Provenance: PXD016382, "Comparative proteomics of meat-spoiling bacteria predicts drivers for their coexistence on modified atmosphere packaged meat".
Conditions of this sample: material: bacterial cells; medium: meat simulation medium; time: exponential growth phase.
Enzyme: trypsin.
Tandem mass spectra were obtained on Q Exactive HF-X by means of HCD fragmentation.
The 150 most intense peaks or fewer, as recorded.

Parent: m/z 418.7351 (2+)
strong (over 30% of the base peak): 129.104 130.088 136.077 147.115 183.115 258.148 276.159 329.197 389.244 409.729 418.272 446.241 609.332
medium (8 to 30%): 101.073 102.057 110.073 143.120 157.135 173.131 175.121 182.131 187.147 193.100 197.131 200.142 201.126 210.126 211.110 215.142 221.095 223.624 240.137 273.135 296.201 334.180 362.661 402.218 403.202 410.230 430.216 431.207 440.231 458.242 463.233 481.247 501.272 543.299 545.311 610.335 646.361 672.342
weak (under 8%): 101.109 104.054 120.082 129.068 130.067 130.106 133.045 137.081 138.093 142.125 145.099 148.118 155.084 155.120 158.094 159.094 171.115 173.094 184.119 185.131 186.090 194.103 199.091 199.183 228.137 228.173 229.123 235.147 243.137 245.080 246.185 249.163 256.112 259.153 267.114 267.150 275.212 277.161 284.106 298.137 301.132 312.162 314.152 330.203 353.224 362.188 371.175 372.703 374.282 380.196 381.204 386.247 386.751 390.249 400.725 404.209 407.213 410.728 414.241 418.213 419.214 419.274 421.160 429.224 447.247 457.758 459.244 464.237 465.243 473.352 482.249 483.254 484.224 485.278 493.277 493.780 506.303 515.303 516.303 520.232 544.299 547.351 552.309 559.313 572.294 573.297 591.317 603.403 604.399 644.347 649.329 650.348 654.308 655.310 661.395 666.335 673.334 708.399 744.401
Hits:
- QVGYIEK [99%]
Molecular formula: C38H61N9O12
Monoisotopic mass: 835.4440 Da
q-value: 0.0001
Annotated peaks:
* 101.07 = a1
* 101.11 = imm K
* 102.06 = imm E
* 129.10 = y1-H2O
* 130.09 = y1-NH3
* 130.11 = y1-H2O isotope
* 136.08 = imm Y
* 137.08 = imm Y isotope
* 147.12 = y1
* 148.12 = y1 isotope
* 200.14 = a2
* 210.13 = b2-H2O
* 211.11 = b2-NH3
* 228.14 = b2
* 258.15 = y2-H2O
* 259.15 = y2-H2O isotope
* 267.15 = b3-H2O
* 276.16 = y2
* 277.16 = y2 isotope
* 334.18 = internal GYI
* 389.24 = y3
* 390.25 = y3 isotope
* 409.73 = precursor-H2O 2+
* 410.23 = precursor-H2O 2+ isotope
* 410.73 = precursor-H2O 2+ 2nd isotope
* 430.22 = b4-H2O
* 543.30 = b5-H2O
* 544.30 = b5-H2O isotope
* 552.31 = y4
* 591.32 = y5-H2O
* 609.33 = y5
* 610.34 = y5 isotope
* 672.34 = b6-H2O
* 673.33 = b6-NH3
* 708.40 = y6